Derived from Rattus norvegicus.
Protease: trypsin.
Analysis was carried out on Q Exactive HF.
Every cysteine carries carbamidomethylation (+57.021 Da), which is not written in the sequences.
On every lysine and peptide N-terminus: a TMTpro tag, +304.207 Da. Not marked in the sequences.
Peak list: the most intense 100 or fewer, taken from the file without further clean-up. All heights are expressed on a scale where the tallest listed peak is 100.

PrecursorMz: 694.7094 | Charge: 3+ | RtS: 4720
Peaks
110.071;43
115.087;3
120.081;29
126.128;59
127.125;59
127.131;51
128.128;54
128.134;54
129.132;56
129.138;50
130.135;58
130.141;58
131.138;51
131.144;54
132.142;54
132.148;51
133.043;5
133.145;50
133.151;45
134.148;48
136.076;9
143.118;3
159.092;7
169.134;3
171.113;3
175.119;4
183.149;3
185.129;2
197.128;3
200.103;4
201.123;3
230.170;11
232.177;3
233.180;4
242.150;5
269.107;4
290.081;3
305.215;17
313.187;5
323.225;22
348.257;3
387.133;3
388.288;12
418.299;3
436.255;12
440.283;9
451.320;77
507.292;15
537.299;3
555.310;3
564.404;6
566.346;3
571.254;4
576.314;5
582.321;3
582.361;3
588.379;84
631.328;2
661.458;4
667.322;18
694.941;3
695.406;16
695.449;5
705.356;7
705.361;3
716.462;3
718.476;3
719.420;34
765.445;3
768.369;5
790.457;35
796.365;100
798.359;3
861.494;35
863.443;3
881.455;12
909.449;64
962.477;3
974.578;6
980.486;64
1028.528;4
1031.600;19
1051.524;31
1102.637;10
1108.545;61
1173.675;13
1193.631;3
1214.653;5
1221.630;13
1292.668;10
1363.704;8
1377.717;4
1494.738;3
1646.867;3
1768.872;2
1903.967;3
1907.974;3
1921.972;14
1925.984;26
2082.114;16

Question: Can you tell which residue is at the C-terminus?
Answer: Lysine (K)

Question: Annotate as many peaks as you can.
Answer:
110.071,H immonium
126.128,tag reporter
127.125,tag reporter
127.131,tag reporter
128.128,tag reporter
128.134,tag reporter
129.132,tag reporter
129.138,tag reporter
130.135,tag reporter
130.141,tag reporter
131.138,tag reporter
131.144,tag reporter
132.142,tag reporter
132.148,tag reporter
133.043,C(cam) immonium
133.145,tag reporter
133.151,tag reporter
134.148,tag reporter
143.118,int. GL-CO
171.113,int. GL
185.129,int. IA
200.103,int. AAG
242.150,int. AGL
269.107,int. MH
290.081,int. CE
305.215,whole tag
313.187,int. IAAG
436.255,b(1)
451.320,y(1)
507.292,b(2)
588.379,y(2)
667.322,b(3)
719.420,y(3)
768.369,a(4)
790.457,y(4)
796.365,b(4)
861.494,y(5)
881.455,a(5)
909.449,b(5)
962.477,b(6)-H2O
974.578,y(6)
980.486,b(6)
1031.600,y(7)
1051.524,b(7)
1102.637,y(8)
1108.545,b(8)
1173.675,y(9)
1193.631,a(9)
1221.630,b(9)
1292.668,b(10)
1363.704,b(11)
1494.738,b(12)
1646.867,y(13)
2082.114,p

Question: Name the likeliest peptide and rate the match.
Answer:
  MACEIAAGLAAMHK, probability 99%

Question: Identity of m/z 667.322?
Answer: The annotation at m/z 667.322 is b(3), which stands for the first 3 residues (MAC), charge 1+.